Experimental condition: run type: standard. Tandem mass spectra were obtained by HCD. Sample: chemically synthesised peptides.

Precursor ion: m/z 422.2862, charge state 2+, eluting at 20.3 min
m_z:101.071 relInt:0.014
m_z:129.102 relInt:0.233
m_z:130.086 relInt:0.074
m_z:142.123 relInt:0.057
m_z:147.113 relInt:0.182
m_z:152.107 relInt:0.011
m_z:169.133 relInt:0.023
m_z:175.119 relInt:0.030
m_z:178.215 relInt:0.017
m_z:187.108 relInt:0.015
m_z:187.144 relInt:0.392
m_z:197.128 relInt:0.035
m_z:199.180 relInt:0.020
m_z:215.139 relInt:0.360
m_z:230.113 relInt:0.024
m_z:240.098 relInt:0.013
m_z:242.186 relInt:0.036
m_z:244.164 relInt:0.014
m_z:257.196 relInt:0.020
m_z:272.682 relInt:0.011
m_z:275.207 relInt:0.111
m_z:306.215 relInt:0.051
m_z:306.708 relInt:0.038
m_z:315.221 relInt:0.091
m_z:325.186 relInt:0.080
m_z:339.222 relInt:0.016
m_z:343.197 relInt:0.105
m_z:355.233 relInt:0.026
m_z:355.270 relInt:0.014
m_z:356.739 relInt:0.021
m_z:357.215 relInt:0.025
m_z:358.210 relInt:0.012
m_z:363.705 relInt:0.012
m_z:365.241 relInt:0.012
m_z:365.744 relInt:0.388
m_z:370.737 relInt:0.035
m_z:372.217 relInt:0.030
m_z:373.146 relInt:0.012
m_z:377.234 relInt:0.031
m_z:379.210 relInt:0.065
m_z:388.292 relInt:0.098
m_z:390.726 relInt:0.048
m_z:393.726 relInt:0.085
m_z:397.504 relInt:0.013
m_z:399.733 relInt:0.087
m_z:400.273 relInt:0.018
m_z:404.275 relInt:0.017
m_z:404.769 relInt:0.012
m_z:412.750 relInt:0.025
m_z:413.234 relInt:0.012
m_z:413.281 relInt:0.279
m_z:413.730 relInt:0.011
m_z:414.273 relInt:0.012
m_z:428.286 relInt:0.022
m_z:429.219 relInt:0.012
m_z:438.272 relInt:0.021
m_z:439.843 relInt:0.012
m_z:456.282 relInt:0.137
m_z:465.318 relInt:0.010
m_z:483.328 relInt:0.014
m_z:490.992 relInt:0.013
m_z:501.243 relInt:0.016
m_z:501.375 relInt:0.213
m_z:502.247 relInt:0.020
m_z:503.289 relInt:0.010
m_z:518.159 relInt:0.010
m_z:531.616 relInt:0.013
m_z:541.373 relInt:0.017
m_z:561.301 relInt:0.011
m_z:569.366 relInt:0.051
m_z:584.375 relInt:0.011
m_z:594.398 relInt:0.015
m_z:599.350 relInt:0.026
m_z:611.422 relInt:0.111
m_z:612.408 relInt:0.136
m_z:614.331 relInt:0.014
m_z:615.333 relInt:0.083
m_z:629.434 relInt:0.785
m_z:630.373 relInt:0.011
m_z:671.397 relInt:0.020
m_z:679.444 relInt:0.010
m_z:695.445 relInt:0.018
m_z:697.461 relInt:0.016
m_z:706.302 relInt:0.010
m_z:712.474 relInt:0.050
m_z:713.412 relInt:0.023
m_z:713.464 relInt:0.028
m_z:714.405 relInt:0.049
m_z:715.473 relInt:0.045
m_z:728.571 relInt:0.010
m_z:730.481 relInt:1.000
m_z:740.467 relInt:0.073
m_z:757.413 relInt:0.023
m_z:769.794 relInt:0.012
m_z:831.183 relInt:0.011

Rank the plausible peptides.
ITQLLKK
Match probability: 0.99

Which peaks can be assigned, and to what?
101.071 is immonium Q, 129.102 is y1-18, 130.086 is y1-17, 147.113 is y1, 187.144 is a2, 197.128 is b2-18, 215.139 is b2, 230.113 is internal TQ, 242.186 is internal LK, 257.196 is y2-18, 275.207 is y2, 306.708 is y5-17^2, 315.221 is y5^2, 325.186 is b3-18, 343.197 is b3, 355.233 is internal QLL, 355.270 is internal LLK, 356.739 is y6-18^2, 365.744 is y6^2, 388.292 is y3, 413.281 is parent-18^2, 428.286 is a4, 438.272 is b4-18, 456.282 is b4, 483.328 is internal QLLK, 501.375 is y4, 541.373 is a5, 569.366 is b5, 612.408 is y5-17, 629.434 is y5, 679.444 is b6-18, 697.461 is b6, 712.474 is y6-18, 730.481 is y6